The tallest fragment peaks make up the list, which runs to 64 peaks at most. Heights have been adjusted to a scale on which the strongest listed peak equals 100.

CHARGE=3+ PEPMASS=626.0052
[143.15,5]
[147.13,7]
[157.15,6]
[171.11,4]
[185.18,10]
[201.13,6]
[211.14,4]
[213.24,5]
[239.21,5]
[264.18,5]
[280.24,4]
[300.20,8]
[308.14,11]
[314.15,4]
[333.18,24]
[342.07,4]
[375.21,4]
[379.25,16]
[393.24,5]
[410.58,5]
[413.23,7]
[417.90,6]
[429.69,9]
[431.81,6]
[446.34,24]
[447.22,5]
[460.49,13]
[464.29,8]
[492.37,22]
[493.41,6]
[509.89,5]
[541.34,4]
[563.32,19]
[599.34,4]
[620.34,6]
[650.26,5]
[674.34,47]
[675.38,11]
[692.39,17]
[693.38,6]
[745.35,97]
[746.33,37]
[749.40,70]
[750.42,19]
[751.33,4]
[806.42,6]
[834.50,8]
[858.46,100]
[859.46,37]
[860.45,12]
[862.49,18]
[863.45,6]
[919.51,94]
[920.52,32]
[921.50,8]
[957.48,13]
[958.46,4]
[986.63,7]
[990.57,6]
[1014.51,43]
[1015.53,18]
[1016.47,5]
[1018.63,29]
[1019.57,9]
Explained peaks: y1 +K 147.13; y3 +GE 333.18; y4 +I 446.34; y5 +C(nem) 674.34; y6 +A 745.35; y7 +I 858.46; y7²⁺ 429.69; y8 +V 957.48; y9 +G 1014.51; b2 +VA 171.11; b3 +H 308.14; b4 +A 379.25; b5 +L 492.37; b6 +A 563.32; b7 +E 692.39; b8²⁺ +G 375.21; b9 +L 862.49; b9²⁺ 431.81; b10 +G 919.51; b10²⁺ 460.49; b11 +V 1018.63; b11²⁺ 509.89; a2 143.15; a3 280.24; a5 464.29; b8 or y14²⁺ 749.40; y4 iso1 447.22; b5 iso1 493.41; y5 iso1 675.38; b7 iso1 693.38; y6 iso1 746.33; y7 iso1 859.46; b9 iso1 863.45; b10 iso1 920.52; y8 iso1 958.46; y9 iso1 1015.53; b11 iso1 1019.57
Candidates: {"VAHALAEGLGVIAC(nem)IGEK": "99%"}
Mods: N-ethylmaleimide on C14 | Formula: C83H138N22O25S | Cleavages seen: 15 of 17 | Protein match: Triosephosphate isomerase (TPI1, P60174) | Position in protein: 114-131 | Taxon: Homo sapiens | Measured neutral mass: 1874.994 Da | Order taken from the database: V1-A2, G16-E17

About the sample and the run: Organisms in this study: Homo sapiens and Mus musculus. Sample conditions: extract: in-gel tryptic digest. The protease used was trypsin. Which instrument and fragmentation? Orbitrap Fusion Lumos and HCD. Low-resolution MS/MS; allow 0.5 m/z on fragment masses.